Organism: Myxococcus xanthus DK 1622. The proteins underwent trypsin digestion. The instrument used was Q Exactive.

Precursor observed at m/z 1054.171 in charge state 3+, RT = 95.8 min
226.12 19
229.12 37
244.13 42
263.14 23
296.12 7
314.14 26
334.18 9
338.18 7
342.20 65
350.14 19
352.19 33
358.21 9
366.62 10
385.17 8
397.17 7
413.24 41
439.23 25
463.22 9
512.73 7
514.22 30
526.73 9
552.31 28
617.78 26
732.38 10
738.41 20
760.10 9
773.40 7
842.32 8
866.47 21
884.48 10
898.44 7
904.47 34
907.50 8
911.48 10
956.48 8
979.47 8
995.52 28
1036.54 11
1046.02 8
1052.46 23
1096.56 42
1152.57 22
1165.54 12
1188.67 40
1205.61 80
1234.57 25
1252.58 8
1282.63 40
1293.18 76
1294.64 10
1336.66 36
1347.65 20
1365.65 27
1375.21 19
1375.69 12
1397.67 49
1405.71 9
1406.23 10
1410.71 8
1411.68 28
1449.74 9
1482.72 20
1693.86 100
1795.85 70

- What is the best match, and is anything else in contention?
  M(ox)YSSHYGPIISIPDTAEWTEQSVLTYR 99%

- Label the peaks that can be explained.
    296.12 int. PDT-H2O
  314.14 int. PDT
  338.18 y2
  385.17 int. PDTA
  439.23 y3
  514.22 int. PDTAE
  526.73 b9 2+
  552.31 y4
  617.78 b11-H2O 2+
  738.41 y6
  842.32 b7
  866.47 y7
  898.44 y15 2+
  995.52 y8
  1046.02 y18-H2O 2+
  1052.46 b9
  1096.56 y9
  1165.54 b10
  1234.57 b11-H2O
  1252.58 b11
  1282.63 y10
  1347.65 b12-H2O
  1365.65 b12
  1411.68 y11
  1482.72 y12
  1795.85 y15